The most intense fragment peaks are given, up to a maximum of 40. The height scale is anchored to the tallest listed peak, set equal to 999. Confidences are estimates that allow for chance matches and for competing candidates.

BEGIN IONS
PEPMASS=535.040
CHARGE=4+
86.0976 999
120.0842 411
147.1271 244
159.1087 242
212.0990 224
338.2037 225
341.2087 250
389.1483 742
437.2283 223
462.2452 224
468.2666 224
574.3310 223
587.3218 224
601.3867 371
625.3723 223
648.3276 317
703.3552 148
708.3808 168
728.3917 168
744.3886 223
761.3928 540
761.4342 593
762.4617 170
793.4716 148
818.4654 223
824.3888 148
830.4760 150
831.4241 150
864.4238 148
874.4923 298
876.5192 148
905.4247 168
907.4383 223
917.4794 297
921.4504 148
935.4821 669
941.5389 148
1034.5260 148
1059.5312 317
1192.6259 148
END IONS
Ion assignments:
y5	601.3867
y6 +C(+57.02)	761.4342
y7 +I	874.4923
b3 +IWH	437.2283
b5 +PN	648.3276
b8 +ISS	935.4821
b9 +V	1034.5260
b11 +TG	1192.6259
b6-NH3	744.3886
b7-NH3	831.4241
b8-H2O	917.4794
int. C(+57.02)LD	389.1483
int. HPNI	462.2452
immonium L/I	86.0976
Plausible peptides:
1. IWHPNISSVTGAIC(+57.02)LDILK (prob. 0.90)
PTMs: carbamidomethylation on C14
Calculated monoisotopic mass: 2136.1401 Da
Share of listed intensity explained: 49%
Bond coverage: 8 of 18
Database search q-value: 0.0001
Protein: Ubiquitin-conjugating enzyme E2 K (UBE2K, P61086)
Protein positions: 79-97
Organism: Homo sapiens
Measured neutral mass: 2136.131 Da

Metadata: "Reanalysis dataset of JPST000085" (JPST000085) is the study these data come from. Species: Homo sapiens. Experimental condition: strain: 585A1 induced pluripotent stem cell line; material: cells. Cleaved with trypsin. The data come from TripleTOF 5600.